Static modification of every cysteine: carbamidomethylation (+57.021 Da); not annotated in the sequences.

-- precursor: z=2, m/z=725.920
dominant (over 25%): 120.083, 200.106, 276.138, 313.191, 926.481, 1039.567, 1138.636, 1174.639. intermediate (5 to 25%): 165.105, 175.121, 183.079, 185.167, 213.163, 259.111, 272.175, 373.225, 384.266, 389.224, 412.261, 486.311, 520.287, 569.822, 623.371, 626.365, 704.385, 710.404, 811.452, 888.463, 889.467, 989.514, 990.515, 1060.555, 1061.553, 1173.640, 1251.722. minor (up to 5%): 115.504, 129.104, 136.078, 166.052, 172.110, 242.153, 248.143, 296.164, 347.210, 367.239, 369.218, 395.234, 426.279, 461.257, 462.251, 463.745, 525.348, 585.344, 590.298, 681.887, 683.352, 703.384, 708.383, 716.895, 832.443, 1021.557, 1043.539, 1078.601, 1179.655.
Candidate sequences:
1) AQLVIDTSHLTPR [fairly confident, 90%]
Calculated monoisotopic mass: 1449.7940 Da; Intensity explained: 63%; Backbone bonds with an ion: 11 of 12; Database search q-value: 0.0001; Neutral mass: 1449.825 Da; Residues the ladder does not order: A1-Q2
Fragment annotation: y1 175.121, y2 272.175, y3 373.225, y4 486.311, y5 623.371, y6 710.404, y7 811.452, y8 926.481, y8(2+) 463.745, y9 1039.567, y9(2+) 520.287, y10 1138.636, y10(2+) 569.822, y11 1251.722, y11(2+) 626.365, b2 200.106, b3 313.191, b4 412.261, b5 525.348, b10 1078.601, b11 1179.655, y9-18 1021.557, y12-17(2+) 681.887, b2-17 183.079, b3-17 296.164, b4-17 395.234, a2 172.110, a4 384.266, LV-28 internal 185.167, LV internal 213.163, QL internal 242.153

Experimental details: Protein cleavage by trypsin. The spectra come from Q Exactive HF-X, and fragmentation was by HCD.